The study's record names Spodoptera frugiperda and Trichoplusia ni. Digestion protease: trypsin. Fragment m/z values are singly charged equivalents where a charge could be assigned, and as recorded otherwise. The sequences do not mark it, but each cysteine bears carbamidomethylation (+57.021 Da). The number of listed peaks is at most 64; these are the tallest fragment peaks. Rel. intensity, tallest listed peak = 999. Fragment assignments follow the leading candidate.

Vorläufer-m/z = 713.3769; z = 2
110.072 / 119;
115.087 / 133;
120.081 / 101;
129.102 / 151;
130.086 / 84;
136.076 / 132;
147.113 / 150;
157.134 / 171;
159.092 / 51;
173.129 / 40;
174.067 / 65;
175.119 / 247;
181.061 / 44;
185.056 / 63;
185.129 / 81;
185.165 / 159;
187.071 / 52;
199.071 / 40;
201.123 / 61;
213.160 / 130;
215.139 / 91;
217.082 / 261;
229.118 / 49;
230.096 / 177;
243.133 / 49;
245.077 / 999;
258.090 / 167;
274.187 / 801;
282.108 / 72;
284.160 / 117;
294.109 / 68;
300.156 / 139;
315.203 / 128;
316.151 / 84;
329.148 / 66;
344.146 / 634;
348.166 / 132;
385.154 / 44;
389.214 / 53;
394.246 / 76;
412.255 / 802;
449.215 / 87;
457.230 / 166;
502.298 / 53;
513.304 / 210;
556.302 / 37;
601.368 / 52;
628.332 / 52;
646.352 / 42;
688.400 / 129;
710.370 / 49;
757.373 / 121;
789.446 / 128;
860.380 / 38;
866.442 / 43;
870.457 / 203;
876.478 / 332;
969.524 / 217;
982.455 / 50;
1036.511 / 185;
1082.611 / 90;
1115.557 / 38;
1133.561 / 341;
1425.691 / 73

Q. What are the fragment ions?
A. y1 = 147.11; y3 = 315.20; y4 = 412.26; y5 = 513.30; y6 = 628.33; y7 = 757.37; y8 = 870.46; y9 = 969.52; y10 = 1082.61; b2 = 245.08; b3 = 344.15; b4 = 457.23; b5 = 556.30; y1-H2O = 129.10; y1-NH3 = 130.09; y2-NH3 = 201.12; y4-H2O = 394.25; a2 = 217.08; a3 = 316.15; VI-CO internal = 185.17; VI internal = 213.16; IE-CO internal = 215.14; EV internal = 229.12; IE internal = 243.13

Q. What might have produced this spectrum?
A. DEVIVIEDTPPAK (prob. 99%)

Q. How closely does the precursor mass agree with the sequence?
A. Taking 713.3772 as the calculated m/z, the error equals -0.4 ppm.

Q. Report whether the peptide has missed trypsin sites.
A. None were missed.

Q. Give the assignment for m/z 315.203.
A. m/z 315.203 is identified as y3, representing the last 3 residues (PAK), charge 1+.